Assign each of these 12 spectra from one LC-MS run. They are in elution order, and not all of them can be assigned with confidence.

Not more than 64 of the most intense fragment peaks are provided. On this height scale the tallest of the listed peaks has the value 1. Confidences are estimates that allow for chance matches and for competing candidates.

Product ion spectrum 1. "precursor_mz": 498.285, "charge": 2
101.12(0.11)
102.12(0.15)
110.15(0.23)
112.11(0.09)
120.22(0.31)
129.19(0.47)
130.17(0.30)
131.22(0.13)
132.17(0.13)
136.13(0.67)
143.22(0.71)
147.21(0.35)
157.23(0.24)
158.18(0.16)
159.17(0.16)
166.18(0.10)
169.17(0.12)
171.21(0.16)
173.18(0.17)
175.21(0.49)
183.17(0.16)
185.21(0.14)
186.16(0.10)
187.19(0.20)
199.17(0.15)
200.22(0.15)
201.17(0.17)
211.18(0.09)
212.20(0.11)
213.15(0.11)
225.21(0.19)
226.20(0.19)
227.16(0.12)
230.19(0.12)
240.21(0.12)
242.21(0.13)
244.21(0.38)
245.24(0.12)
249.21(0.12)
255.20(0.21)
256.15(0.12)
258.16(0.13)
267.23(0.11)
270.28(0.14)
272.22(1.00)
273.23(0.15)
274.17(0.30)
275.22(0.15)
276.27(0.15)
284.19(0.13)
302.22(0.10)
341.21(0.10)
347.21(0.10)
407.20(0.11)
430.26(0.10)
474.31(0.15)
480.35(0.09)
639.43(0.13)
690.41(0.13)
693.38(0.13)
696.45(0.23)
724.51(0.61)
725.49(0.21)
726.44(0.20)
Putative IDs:
* RIPEVEPR 30%
Labelled peaks: 129.19 a1, 157.23 y1-H2O, 175.21 y1, 242.21 a2, 270.28 b2, 272.22 y2, 724.51 b6, 725.49 b6 iso1

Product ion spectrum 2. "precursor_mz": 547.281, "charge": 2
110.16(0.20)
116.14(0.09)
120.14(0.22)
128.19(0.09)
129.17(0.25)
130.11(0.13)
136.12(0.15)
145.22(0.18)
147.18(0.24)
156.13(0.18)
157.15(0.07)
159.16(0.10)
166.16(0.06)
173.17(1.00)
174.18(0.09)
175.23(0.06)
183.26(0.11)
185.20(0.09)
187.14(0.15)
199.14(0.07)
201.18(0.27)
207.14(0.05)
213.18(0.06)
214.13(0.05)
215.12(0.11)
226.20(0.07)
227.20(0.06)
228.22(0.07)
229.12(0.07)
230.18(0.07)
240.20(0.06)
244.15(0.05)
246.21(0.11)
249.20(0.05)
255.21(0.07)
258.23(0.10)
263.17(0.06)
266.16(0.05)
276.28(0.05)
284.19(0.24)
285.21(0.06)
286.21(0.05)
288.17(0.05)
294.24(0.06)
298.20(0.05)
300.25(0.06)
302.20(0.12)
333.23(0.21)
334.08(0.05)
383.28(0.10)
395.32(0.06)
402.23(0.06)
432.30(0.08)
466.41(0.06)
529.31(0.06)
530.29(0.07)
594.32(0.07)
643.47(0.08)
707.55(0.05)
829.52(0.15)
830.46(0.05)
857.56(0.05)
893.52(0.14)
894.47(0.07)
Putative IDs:
* SLGEIQATM[Oxidation]K 98%
Protein: H/ACA ribonucleoprotein complex subunit 4 (LOC413805, A0A7M7H2M4)
Position in protein: 15-24
Labelled peaks: 129.17 y1-H2O, 147.18 y1, 173.17 a2, 183.26 b2-H2O, 201.18 b2, 240.20 b3-H2O, 258.23 b3, 276.28 y2-H2O, 294.24 y2, 395.32 y3, 466.41 y4, 594.32 y5, 707.55 y6, 893.52 y8, 894.47 y8 iso1

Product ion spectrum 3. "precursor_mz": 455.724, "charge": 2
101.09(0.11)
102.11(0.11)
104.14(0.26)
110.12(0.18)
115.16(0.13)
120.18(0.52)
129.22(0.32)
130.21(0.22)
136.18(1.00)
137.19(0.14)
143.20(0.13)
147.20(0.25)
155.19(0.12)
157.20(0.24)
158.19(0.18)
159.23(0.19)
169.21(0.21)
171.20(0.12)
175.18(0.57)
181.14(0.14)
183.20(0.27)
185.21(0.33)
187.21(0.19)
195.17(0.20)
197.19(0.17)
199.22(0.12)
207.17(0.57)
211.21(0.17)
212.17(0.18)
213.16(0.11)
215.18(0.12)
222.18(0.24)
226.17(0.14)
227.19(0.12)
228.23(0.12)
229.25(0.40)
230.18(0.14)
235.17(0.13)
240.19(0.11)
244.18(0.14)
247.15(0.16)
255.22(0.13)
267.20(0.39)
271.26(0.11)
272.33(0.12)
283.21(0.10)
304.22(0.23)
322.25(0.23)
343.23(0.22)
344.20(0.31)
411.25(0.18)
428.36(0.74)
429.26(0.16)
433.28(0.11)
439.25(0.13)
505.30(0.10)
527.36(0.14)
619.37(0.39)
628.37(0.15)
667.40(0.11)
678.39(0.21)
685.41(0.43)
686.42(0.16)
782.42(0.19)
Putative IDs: unassigned

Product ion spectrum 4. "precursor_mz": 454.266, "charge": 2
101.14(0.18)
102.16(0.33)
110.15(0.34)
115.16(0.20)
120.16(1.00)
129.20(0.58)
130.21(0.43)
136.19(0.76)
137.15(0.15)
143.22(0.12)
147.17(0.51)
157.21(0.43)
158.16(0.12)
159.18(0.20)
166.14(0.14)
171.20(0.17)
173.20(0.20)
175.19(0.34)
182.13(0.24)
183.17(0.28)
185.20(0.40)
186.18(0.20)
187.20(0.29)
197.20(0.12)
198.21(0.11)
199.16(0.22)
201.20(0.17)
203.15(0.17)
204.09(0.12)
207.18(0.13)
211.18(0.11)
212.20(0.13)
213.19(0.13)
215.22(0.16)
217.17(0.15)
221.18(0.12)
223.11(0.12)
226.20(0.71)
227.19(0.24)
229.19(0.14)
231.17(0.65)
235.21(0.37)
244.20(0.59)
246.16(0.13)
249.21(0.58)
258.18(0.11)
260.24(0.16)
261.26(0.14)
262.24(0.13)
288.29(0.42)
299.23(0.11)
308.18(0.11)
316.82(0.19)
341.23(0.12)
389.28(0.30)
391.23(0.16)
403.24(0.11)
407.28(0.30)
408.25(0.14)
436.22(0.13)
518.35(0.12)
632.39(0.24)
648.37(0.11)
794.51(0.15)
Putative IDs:
* IFKKEDK 75%
Labelled peaks: 120.16 immonium F, 129.20 y1-H2O, 147.17 y1, 260.24 y4++, 389.28 b3, 391.23 y3, 794.51 y6

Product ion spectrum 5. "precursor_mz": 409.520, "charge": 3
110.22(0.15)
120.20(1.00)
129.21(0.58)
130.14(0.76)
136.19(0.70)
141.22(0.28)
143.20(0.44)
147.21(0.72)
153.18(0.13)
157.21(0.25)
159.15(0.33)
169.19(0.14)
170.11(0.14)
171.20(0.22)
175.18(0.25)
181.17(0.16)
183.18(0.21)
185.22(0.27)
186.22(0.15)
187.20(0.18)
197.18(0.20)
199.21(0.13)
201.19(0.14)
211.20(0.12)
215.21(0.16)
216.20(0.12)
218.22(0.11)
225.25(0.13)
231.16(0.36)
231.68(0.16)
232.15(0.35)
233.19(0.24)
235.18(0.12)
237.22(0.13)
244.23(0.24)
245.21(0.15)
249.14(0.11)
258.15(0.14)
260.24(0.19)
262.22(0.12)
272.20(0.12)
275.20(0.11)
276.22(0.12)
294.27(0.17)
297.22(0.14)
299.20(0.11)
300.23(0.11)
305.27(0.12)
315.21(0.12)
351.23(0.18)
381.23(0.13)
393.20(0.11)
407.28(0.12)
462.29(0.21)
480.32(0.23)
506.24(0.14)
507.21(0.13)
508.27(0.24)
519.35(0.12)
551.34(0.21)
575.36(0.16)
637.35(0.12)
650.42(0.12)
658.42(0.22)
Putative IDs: none found

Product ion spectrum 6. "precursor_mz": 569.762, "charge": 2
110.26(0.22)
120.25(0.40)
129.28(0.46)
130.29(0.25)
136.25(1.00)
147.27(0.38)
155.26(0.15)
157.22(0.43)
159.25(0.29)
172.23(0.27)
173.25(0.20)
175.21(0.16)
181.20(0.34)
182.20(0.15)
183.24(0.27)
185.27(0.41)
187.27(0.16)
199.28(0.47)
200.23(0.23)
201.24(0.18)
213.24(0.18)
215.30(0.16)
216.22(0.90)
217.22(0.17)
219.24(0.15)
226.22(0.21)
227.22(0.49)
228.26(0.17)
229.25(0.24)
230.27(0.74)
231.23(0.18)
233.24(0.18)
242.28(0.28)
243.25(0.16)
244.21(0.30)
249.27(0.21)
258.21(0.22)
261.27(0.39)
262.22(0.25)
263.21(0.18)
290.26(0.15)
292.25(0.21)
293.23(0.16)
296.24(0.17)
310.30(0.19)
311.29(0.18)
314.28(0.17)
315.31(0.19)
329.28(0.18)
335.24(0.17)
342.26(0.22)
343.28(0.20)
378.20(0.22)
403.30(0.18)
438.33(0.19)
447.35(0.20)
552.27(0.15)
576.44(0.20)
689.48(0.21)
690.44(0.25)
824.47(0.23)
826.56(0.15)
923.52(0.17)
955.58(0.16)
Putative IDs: unknown

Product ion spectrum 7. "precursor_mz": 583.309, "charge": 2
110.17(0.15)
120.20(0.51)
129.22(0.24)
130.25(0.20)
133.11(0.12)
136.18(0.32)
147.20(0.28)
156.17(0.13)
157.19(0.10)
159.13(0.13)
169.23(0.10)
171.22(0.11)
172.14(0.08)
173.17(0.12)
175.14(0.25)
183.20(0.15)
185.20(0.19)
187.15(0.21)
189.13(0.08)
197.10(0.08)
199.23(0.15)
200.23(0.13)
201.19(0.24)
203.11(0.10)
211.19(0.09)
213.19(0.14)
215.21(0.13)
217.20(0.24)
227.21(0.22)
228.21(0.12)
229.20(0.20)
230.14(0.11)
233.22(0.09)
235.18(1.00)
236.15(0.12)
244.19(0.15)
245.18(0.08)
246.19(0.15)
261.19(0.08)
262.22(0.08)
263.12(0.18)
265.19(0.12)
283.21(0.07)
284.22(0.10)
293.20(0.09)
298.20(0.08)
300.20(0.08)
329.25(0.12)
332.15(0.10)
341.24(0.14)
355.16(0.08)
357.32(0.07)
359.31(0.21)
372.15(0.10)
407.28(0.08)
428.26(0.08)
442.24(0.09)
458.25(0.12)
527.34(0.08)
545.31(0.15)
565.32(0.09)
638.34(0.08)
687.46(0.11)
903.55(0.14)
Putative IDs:
* DFSETQVIVK 95%
Protein: GMP synthase (glutamine-hydrolyzing) (409846, A0A7M7R5P8)
Position in protein: 479-488
Labelled peaks: 120.20 immonium F, 147.20 y1, 229.20 y2-NH3, 235.18 a2, 246.19 y2, 263.12 b2, 332.15 b3-H2O, 341.24 y3-H2O, 359.31 y3, 458.25 y4, 687.46 y6, 903.55 y8

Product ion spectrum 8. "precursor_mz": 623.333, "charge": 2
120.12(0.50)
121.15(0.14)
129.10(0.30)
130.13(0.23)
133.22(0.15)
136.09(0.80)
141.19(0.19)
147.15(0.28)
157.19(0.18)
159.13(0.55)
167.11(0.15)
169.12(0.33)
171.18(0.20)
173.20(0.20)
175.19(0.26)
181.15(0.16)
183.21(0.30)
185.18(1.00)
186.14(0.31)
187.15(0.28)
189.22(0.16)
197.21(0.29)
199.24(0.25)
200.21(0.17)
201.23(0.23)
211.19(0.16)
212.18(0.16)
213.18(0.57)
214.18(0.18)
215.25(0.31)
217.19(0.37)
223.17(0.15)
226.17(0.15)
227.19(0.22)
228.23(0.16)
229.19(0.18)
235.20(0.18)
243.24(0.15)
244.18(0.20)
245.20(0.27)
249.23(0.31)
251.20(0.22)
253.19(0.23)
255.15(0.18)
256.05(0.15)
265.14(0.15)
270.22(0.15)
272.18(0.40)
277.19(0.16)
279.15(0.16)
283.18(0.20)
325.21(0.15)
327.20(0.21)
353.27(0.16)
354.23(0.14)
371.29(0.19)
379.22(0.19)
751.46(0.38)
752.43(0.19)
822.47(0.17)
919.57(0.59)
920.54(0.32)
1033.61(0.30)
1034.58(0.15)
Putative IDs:
* IVNSSGVAFHSK 35%
Labelled peaks: 120.12 immonium F, 129.10 y1-H2O, 147.15 y1, 185.18 a2, 213.18 b2, 327.20 b3, 353.27 y3-H2O, 371.29 y3, 919.57 y9, 920.54 y9 iso1, 1033.61 y10, 1034.58 y10 iso1

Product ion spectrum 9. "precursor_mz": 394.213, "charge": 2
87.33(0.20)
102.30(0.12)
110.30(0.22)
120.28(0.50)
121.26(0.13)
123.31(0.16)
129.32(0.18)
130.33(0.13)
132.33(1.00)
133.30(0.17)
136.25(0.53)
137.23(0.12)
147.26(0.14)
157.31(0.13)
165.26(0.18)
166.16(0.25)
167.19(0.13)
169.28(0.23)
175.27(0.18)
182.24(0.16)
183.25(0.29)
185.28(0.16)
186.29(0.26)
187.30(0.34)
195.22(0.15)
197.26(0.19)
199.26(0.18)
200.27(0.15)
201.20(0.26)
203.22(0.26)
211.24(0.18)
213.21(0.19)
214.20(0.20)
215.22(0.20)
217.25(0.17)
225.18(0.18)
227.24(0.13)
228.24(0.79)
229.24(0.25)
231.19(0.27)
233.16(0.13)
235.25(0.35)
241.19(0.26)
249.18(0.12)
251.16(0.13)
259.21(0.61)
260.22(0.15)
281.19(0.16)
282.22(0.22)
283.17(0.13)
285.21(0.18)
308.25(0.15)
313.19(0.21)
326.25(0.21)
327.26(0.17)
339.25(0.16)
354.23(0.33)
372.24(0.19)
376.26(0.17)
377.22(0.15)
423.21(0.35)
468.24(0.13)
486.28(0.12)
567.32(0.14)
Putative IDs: no reliable match

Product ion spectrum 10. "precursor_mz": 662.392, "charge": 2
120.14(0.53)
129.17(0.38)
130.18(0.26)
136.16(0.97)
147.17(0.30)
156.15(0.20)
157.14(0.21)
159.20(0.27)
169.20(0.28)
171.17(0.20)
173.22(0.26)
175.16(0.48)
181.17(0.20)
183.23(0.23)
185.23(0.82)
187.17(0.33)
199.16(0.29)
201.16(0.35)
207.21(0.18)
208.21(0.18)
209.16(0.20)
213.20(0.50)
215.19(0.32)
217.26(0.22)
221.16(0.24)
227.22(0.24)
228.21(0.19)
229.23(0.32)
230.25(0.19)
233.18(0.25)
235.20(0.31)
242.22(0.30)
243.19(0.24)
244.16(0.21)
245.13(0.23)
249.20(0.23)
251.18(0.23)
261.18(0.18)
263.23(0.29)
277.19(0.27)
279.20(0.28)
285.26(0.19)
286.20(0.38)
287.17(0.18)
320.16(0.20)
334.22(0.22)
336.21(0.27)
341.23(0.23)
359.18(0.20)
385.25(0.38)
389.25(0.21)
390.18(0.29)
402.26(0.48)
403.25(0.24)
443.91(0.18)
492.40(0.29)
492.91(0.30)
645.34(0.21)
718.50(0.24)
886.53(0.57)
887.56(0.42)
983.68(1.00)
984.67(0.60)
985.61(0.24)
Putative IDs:
* VLQPPAGYIPIR 80%
Labelled peaks: 136.16 immonium Y, 157.14 y1-H2O, 175.16 y1, 185.23 a2, 213.20 b2, 341.23 b3, 385.25 y3, 443.91 y8++, 492.40 y9++, 645.34 b7-H2O, 718.50 y6, 886.53 y8, 983.68 y9, 984.67 y9 iso1

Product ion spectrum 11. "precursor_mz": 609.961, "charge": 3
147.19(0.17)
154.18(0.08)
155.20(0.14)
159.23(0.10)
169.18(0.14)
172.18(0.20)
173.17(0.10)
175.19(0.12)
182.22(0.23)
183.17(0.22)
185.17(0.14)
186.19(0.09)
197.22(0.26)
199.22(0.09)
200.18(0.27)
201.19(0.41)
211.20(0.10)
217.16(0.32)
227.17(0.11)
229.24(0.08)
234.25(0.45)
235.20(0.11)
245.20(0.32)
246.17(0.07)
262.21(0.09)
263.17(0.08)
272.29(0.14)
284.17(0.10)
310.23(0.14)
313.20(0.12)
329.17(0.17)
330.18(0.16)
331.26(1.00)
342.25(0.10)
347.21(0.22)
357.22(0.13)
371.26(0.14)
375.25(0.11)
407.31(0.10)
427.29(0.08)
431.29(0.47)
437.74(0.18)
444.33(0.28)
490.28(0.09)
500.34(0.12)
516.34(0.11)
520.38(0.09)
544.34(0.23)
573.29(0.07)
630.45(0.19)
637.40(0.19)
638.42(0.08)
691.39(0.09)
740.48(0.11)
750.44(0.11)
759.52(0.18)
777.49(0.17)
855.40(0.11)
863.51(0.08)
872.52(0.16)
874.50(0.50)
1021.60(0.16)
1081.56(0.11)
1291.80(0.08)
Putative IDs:
* NFEMNAEELLHEVPR 90%
Protein: CCA tRNA nucleotidyltransferase 1, mitochondrial (LOC413815, A0A7M7H5C7)
Position in protein: 432-446
Labelled peaks: 175.19 y1, 234.25 a2, 245.20 b2-NH3, 262.21 b2, 272.29 y2, 371.26 y3, 500.34 y4, 637.40 y5, 638.42 y5 iso1, 750.44 y6, 863.51 y7

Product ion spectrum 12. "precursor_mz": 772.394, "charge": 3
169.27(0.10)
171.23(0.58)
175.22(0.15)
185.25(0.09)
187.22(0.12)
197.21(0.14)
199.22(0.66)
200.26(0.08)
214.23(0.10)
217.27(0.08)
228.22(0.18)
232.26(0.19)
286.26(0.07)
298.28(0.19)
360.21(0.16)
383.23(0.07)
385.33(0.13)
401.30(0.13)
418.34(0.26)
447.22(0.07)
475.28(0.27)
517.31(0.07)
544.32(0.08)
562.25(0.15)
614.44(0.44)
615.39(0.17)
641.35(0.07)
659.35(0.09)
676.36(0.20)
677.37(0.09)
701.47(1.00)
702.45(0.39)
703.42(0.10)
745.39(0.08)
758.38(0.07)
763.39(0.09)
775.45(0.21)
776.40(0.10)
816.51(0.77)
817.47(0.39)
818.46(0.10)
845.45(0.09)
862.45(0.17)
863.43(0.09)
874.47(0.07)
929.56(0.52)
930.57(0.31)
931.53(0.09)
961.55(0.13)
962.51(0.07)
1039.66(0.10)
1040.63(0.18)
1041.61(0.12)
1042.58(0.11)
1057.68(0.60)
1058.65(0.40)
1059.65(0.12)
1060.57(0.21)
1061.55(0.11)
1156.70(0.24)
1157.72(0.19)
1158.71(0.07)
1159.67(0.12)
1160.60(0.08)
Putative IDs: none found

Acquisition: Source species: Apis mellifera. The study maps the cell surface proteome (surfaceome) of honey bee hemocytes to catalogue proteins that mediate immune cell interactions. Hemocytes were shaved with trypsin to release surface peptides, which were analysed by shotgun proteomics alongside transcriptomics. Sample conditions: material: hemocytes; extract: cell-surface tryptic shaving peptides. The digesting enzyme was trypsin. Mass spectrometer Orbitrap Exploris 240, fragmentation HCD. Low-resolution MS/MS; allow 0.5 m/z on fragment masses.